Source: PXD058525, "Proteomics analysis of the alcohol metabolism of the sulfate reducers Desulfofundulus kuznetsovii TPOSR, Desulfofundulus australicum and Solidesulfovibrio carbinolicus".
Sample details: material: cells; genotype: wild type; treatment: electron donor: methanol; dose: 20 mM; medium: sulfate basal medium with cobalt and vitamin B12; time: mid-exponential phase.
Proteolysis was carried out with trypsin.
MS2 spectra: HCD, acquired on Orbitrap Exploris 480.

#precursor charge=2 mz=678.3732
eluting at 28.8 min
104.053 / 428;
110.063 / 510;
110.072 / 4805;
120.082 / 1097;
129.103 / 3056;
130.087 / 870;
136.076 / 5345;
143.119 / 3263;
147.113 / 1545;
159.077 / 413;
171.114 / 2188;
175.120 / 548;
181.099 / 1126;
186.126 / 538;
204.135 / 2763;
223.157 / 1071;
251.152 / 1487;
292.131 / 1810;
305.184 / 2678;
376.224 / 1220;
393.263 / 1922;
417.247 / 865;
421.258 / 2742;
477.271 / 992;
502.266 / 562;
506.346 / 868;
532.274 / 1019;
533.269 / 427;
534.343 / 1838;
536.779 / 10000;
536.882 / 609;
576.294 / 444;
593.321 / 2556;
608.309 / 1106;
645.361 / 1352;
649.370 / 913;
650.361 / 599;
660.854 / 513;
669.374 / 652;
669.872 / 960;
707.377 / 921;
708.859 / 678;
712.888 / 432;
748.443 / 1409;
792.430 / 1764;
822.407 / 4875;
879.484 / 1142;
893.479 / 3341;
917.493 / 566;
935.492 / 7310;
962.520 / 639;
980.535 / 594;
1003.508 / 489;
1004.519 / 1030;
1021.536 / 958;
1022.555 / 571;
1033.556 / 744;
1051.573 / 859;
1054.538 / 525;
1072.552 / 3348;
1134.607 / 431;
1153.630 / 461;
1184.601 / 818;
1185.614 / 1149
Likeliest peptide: GLLHLDVMTATGK [very strong]
Modified residues: none | Molecular formula: C59H102N16O18S | Calculated monoisotopic mass: 1354.7279 Da | Precursor error: +2.9 ppm | Explained intensity: 72% | Protein match: Dihydroxy-acid dehydratase (ilvD, A0A4P6HF65) | Measured neutral mass: 1354.732 Da
Fragment matches: M immonium at 104.05 | H immonium at 110.07 | y1-H2O at 129.10 | y1-NH3 at 130.09 | a2 at 143.12 | y1 at 147.11 | TG internal at 159.08 | b2 at 171.11 | y2-H2O at 186.13 | y2 at 204.14 | LH-CO internal at 223.16 | LH internal at 251.15 | y3 at 305.18 | y4 at 376.22 | a4 at 393.26 | b4 at 421.26 | y5 at 477.27 | a5 at 506.35 | b5 at 534.34 | y10^2+ at 536.78 | y11^2+ at 593.32 | y6 at 608.31 | b6 at 649.37 | precursor-H2O^2+ at 669.37 | precursor-H2O^2+ M+1 at 669.87 | y7 at 707.38 | b7 at 748.44 | y8 at 822.41 | b8 at 879.48 | y9-H2O at 917.49 | y9 at 935.49 | b9-H2O at 962.52 | b9 at 980.54 | b10-H2O at 1033.56 | b10 at 1051.57 | y10-H2O at 1054.54 | y10 at 1072.55 | b11-H2O at 1134.61